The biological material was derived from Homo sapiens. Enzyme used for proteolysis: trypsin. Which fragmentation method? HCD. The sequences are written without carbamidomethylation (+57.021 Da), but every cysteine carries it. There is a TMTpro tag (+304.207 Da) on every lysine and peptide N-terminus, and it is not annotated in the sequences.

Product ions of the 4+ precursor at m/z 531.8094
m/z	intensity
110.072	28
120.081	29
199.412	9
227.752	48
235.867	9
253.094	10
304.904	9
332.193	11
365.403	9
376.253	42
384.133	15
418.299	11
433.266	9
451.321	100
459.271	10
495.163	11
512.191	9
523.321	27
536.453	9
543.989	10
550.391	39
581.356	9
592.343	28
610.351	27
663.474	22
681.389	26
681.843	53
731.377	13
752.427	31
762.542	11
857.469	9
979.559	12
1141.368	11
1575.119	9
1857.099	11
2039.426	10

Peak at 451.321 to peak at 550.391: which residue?
The distance between the peaks is 99.070, which fits the residue mass of valine (V), 99.068.

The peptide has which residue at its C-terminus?
That is lysine (K).

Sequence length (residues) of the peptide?
It contains 14 residues.

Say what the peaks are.
y1+ +K (451.321), y2+ +V (550.391), y3+ +L (663.474), y4+ +V (762.542), b1+ +A (376.253), b2+ +F (523.321), b3+ +S (610.351), b4+ +A (681.389), b5+ +A (752.427), b7+ +VQ (979.559), b10++ +MHD (681.843), b11++ +V (731.377), b3-H2O+ (592.343), internal HD (253.094), internal MHD (384.133), internal QMHD (512.191), immonium H (110.072), immonium F (120.081)

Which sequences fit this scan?
AFSAAVQMHDVLVK
Assignment confidence: very strong, 99%

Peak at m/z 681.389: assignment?
m/z 681.389 is b4+: the first 4 residues (AFSA), charge 1+.

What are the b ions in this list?
b1, b2, b3, b4, b5, b7, b10 and b11.

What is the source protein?
Transformation/transcription domain-associated protein (TRRAP, Q9Y4A5), residues 3141 to 3154.

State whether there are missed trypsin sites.
None.